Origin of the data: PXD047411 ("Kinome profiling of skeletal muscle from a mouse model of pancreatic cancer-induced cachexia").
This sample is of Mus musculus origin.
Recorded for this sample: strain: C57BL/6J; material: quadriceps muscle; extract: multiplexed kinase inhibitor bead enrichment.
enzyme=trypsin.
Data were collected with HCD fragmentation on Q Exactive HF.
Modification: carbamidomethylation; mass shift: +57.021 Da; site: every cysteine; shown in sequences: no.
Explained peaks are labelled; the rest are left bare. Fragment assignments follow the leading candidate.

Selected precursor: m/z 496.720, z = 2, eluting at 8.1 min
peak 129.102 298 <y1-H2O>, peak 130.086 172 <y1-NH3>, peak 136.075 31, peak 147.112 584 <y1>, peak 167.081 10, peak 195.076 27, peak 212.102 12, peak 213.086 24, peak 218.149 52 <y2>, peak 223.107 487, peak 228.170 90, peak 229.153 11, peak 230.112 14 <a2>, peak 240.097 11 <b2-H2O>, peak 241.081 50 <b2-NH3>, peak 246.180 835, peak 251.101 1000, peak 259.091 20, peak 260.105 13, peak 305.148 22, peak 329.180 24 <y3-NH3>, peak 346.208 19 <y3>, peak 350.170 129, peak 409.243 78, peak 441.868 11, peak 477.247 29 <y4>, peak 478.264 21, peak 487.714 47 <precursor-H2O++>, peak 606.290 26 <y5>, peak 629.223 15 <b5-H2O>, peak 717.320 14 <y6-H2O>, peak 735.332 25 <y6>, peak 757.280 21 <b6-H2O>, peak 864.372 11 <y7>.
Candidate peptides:
1. QEEEMQAK, secure
Modifications: none
Elemental formula: C39H65N11O17S
Monoisotopic mass: 991.4281 Da
Share of listed intensity explained: 33%
Bonds covered: 7 of 7
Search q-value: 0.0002
Protein: Myosin-11 (Myh11, O08638)
Residues: 850-857
Organism: Mus musculus
Precursor neutral mass: 991.425 Da